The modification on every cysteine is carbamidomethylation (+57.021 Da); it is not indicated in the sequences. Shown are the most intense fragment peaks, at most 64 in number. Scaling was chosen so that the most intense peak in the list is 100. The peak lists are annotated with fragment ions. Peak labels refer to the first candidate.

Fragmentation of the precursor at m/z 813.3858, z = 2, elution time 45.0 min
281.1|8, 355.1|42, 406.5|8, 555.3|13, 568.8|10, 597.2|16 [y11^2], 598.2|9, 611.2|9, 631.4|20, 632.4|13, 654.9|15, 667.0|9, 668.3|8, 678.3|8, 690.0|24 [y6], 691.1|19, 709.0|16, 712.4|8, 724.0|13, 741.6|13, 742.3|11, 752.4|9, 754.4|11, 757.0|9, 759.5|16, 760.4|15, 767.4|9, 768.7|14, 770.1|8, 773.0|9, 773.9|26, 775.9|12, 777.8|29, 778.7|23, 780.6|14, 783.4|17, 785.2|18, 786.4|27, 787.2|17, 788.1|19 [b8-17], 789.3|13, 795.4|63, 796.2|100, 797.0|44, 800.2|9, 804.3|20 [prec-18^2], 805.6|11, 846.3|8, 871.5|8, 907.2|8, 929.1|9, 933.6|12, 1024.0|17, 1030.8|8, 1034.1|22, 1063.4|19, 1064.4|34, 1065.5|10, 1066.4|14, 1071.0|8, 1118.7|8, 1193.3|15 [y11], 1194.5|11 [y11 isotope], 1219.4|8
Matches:
1) YLGVSNGNMQ[Deamidated]EGSLR	0.15
2) YLGVSN[Deamidated]GNMQEGSLR	0.15
3) EAVESDSSEMKTRR with an M+1 precursor	0.10
4) YLGVSNGN[Deamidated]MQEGSLR	0.05

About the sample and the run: Protein digestion was performed with trypsin. Acquired with CID fragmentation. Low-resolution MS/MS; allow 0.5 m/z on fragment masses.